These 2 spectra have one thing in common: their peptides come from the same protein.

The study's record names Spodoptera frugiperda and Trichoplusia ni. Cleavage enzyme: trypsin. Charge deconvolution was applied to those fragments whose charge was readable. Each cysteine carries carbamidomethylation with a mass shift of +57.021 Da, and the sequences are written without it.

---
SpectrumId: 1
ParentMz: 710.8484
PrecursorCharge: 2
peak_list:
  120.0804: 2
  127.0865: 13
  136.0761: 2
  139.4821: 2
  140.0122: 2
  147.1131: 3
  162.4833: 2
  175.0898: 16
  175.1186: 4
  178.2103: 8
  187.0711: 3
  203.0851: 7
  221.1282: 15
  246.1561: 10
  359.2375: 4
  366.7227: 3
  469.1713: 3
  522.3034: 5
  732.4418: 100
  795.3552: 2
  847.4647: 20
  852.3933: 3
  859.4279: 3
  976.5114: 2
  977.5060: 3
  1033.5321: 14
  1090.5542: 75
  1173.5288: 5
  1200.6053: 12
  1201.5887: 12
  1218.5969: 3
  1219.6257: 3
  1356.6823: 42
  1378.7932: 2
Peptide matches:
#1 AMQGGEDPLYIAR [0.99]
Assigned peaks: {"y(6)": 732.44, "y(10)": 1090.55, "y(7)": 847.46, "a(2)": 175.09, "y(9)": 1033.53, "y(11)-NH3": 1201.59, "y(11)-H2O": 1200.61, "y(2)": 246.16, "b(2)": 203.09, "y(4)": 522.30, "y(3)": 359.24, "y(1)": 175.12, "y(6)^2": 366.72, "int. GE": 187.07, "y(8)": 976.51, "Y immonium": 136.08}

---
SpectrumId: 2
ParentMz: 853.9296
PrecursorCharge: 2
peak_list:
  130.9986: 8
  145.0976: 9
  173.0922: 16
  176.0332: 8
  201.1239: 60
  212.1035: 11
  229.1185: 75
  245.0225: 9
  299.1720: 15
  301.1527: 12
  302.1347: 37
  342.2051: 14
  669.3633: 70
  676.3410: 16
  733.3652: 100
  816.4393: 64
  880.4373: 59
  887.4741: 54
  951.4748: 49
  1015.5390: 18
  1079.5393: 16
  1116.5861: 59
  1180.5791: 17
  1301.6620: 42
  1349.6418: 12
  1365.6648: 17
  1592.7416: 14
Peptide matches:
#1 DIIGQTQAFGPGSM(ox)LR [0.99]
Assigned peaks: {"y(7)": 733.37, "b(2)": 229.12, "y(8)-CH4SO": 816.44, "a(2)": 201.12, "y(11)-CH4SO": 1116.59, "y(8)": 880.44, "y(9)-CH4SO": 887.47, "y(9)": 951.47, "y(13)-CH4SO": 1301.66, "y(10)-CH4SO": 1015.54, "y(13)": 1365.66, "y(11)": 1180.58, "y(10)": 1079.54, "y(6)": 676.34, "int. IGQ": 299.17, "b(3)": 342.21, "int. TQA": 301.15, "int. GPG": 212.10}

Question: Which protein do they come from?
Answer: ATPase WRNIP1-like (LOC113493283, A0A7E5VFC6, Trichoplusia ni).

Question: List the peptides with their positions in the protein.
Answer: DIIGQTQAFGPGSMLR (114-129), AMQGGEDPLYIAR (393-405).

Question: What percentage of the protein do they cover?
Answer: 29 out of 529 residues (5%).